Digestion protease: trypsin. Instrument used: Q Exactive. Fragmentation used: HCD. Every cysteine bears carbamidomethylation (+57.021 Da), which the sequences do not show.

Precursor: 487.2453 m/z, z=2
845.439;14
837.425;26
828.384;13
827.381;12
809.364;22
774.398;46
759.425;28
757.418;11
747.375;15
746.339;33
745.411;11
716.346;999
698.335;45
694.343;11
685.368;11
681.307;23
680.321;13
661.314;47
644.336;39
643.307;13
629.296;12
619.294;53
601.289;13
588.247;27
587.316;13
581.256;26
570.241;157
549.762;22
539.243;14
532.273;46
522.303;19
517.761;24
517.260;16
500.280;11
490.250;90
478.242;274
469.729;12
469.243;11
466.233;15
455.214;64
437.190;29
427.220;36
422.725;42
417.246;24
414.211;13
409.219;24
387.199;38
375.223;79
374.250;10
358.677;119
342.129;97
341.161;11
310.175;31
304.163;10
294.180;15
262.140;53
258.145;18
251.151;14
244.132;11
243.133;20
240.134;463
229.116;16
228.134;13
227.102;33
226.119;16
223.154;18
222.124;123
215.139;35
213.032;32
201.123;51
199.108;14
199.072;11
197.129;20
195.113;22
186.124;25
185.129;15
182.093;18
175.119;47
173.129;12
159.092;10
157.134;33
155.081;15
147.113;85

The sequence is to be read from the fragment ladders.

For precursor m/z 487.2453 and charge 2+: neutral mass 972.476 Da.

With water plus a proton (19.018) as the starting point, the y ladder from the C-terminus reads:
y1 147.113: +128.095 = K
y2 262.140: +115.027 = D
y3 375.223: +113.083 = L/I
y4 490.250: +115.027 = D
y5 619.294: +129.044 = E
y6 716.346: +97.052 = P
What is left from the last y ion to MH+: 257.14 = a gap, perhaps E + K, or R + T

b series | from N-terminus | start H+ (1.007):
b2 258.145: +257.138 = a gap, perhaps E + K, or R + T
b ion 827.381: +569.236 = a gap (residues unknown)
From the last b ion to the whole peptide (MH+, less water): 128.09 = K

Together the steps give [gap 257.138]PEDLDK, with each open stretch written as its mass. L = Leu or Ile.

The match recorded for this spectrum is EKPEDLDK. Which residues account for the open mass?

257.138 = EK (calculated 257.138)
The whole peptide comes to 972.476 Da, against 972.476 measured.

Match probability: 0.99
Ions assigned: {"147.113": "y1", "199.108": "internal PE-CO", "201.123": "internal DL-CO", "227.102": "internal PE", "229.116": "internal DL", "240.134": "b2-H2O", "244.132": "y2-H2O", "258.145": "b2", "262.140": "y2", "342.129": "internal PED", "358.677": "y6²⁺", "375.223": "y3", "414.211": "y7-NH3²⁺", "422.725": "y7²⁺", "455.214": "internal PEDL", "466.233": "b4-H2O", "478.242": "parent-H2O²⁺", "490.250": "y4", "570.241": "internal PEDLD", "581.256": "b5-H2O", "601.289": "y5-H2O", "619.294": "y5", "694.343": "b6-H2O", "698.335": "y6-H2O", "716.346": "y6", "809.364": "b7-H2O", "827.381": "b7", "828.384": "b7+i"}